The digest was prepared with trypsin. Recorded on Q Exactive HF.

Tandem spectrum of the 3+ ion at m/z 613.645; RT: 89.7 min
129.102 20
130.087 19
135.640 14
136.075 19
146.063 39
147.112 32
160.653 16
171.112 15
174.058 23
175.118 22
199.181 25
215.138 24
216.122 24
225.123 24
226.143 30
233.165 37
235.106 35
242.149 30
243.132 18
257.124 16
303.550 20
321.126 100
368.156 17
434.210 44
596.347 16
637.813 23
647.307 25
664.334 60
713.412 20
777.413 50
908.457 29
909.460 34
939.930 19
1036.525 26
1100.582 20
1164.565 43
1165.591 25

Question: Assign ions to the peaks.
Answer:
y(1)-H2O 129.102
y(1)-NH3 130.087
a(1) 146.063
y(1) 147.112
b(1) 174.058
internal LE-CO 215.138
internal LE-H2O 225.123
internal LQ 242.149
internal LE 243.132
internal QGA 257.124
b(2) 321.126
b(3) 434.210
y(11)-H2O++ 637.813
y(5)-NH3 647.307
y(5) 664.334
y(6) 777.413
y(7) 908.457
y(8) 1036.525
y(10)-CH4SO 1100.582
y(10) 1164.565

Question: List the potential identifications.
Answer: (ac)-MFLLQGAQMLQM(ox)LEK
Reliability: confident

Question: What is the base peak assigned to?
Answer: The identity of the m/z 321.126 peak is b(2): the first 2 residues (MF), charge 1+.

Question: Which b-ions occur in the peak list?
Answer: b1, b2 and b3.

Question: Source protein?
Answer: Glycine N-acyltransferase (GLYAT, Q2KIR7), residues 1 to 15; the same sequence is also encoded elsewhere (other genes: 1).